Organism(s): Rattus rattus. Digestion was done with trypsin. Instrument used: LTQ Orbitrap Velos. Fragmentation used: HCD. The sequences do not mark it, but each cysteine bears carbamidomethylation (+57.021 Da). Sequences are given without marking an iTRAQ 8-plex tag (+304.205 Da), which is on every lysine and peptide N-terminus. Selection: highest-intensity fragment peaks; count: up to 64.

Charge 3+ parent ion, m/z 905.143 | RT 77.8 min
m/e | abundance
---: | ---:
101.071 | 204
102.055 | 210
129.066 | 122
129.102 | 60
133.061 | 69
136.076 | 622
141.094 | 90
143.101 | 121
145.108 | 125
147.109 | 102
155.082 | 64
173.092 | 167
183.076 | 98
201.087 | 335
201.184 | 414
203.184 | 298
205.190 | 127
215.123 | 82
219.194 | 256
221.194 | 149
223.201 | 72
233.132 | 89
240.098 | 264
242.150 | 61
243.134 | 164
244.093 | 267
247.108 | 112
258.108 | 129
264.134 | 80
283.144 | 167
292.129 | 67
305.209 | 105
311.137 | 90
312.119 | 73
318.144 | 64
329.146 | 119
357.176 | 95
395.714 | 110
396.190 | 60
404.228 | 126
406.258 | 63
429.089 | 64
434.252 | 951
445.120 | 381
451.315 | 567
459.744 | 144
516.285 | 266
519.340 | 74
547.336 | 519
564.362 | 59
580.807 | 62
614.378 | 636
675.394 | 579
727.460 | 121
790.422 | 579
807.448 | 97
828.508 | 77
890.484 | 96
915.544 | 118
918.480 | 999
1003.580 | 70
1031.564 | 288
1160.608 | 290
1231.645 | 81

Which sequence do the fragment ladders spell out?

Precursor at m/z 905.143 and 3+, hence neutral mass 2712.407 Da.

y-ion ladder, read starting at the C-terminus, from H2O plus a proton (19.018):
y1 451.315: +432.297 = K(+304.21)
y2 614.378: +163.063 = Y
y3 727.460: +113.082 = L/I
y4 828.508: +101.048 = T
y5 915.544: +87.036 = S
From the end of the y ladder to the whole peptide (MH+): 1797.87 = a stretch that the mass alone does not identify

b series | from N-terminus | start H+ (1.007):
b1 434.252: +433.245 = E with the terminal +304.21
b2 547.336: +113.084 = L/I
b3 675.394: +128.058 = Q
b4 790.422: +115.028 = D
b5 918.480: +128.058 = Q
b6 1031.564: +113.084 = L/I
b7 1160.608: +129.044 = E
b8 1231.645: +71.037 = A

Given the precursor mass, the b ion at 1231.645 and the y ion at 915.544 break bonds that are 567.23 apart: a stretch that the mass alone does not identify

Putting the steps together: ELQDQLEA[567.23 Da]STLYK. This is not a full sequence. Any L could be I.

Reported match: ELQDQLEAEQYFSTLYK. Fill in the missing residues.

Gap 567.23 -> EQYF (567.233)
Whole peptide: calculated 2712.411 Da, measured 2712.407.

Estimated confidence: confident
Peak annotations:
101.071 → imm Q
102.055 → imm E
136.076 → imm Y
173.092 → internal EA-CO
183.076 → internal EA-H2O
201.087 → internal EA
240.098 → internal EQ-H2O
242.150 → internal LQ
243.134 → internal LE
244.093 → internal QD
258.108 → internal EQ
264.134 → internal QY-CO
283.144 → internal YF-CO
292.129 → internal QY
305.209 → whole tag
311.137 → internal YF
329.146 → internal AEQ
357.176 → internal LQD
406.258 → a1
434.252 → b1
451.315 → y1
519.340 → a2
547.336 → b2
614.378 → y2
675.394 → b3
727.460 → y3
790.422 → b4
828.508 → y4
890.484 → a5
915.544 → y5
918.480 → b5
1003.580 → a6
1031.564 → b6
1160.608 → b7
1231.645 → b8